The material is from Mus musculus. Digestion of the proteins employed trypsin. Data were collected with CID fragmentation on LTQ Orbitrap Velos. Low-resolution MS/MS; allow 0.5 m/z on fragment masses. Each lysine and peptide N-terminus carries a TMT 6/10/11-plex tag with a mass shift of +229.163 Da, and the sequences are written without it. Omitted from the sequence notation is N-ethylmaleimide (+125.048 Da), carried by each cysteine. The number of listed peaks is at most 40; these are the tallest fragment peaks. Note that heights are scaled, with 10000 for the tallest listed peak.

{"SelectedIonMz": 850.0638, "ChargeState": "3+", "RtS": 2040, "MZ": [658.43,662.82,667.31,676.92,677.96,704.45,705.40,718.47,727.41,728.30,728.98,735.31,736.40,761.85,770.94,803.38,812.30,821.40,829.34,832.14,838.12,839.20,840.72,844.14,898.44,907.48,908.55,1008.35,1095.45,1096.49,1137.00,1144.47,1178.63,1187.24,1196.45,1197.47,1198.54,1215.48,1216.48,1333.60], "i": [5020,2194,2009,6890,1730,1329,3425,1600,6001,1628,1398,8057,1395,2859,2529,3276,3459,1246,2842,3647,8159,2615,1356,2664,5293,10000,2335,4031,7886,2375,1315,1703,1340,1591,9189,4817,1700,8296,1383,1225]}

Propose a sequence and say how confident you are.
TYFSCTSAHTSTGDGTAMVTR
Reliability: 0.99
Next best: nothing close

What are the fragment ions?
667.31: y(13)^2, 676.92: b(9)^2, 718.47: b(10)-H2O^2, 727.41: b(10)^2, 735.31: y(7), 736.40: y(7) 13C, 761.85: b(11)-H2O^2, 770.94: b(11)^2, 812.30: b(12)-H2O^2, 821.40: b(12)^2, 844.14: precursor-H2O^3, 898.44: b(14)-H2O^2, 907.48: b(14)^2 or y(9), 1008.35: y(10), 1095.45: y(11), 1096.49: y(11) 13C, 1137.00: b(19)^2, 1144.47: b(7), 1178.63: b(20)-H2O^2, 1196.45: y(12), 1197.47: y(12) 13C, 1215.48: b(8), 1216.48: b(8) 13C, 1333.60: y(13)

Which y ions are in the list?
y7, y10, y11, y12 and y13.